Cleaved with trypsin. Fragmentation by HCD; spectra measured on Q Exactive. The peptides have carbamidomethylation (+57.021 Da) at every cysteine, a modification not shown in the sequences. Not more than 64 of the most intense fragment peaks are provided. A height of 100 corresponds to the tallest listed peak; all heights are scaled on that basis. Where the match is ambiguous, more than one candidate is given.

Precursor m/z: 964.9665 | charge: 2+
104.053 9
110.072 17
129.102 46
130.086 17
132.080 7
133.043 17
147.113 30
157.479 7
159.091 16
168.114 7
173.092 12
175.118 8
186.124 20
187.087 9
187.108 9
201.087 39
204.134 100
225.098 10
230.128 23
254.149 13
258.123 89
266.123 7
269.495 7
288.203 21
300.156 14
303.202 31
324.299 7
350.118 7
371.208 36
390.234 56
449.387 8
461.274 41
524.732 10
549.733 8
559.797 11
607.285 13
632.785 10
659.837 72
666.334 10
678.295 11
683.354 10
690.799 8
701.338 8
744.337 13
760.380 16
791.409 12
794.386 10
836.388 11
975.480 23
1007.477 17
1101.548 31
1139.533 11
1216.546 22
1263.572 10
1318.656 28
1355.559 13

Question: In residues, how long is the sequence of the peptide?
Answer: 18 residues.

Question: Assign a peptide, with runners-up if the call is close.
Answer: AWLASHQQTDGCIASVGK (confidence 99%)

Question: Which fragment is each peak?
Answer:
y2+	204.134
b2+	258.123
y4+	390.234
y1-H2O+	129.102
y5+	461.274
b3+	371.208
y3+	303.202
y1+	147.113
a2+	230.128
y2-H2O+	186.124
y1-NH3+	130.086
immonium C(cam)	133.043
immonium H	110.072
y10+	1007.477
immonium W	159.091
b12+	1355.559
y14++	744.337
y8+	791.409
b12++	678.295
internal SH	225.098
b7+	794.386
b6+	666.334
y2-NH3+	187.108
internal HQ	266.123

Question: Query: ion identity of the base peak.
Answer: The peak at m/z 204.134 belongs to y2+, i.e. the last 2 residues (GK), charge 1+.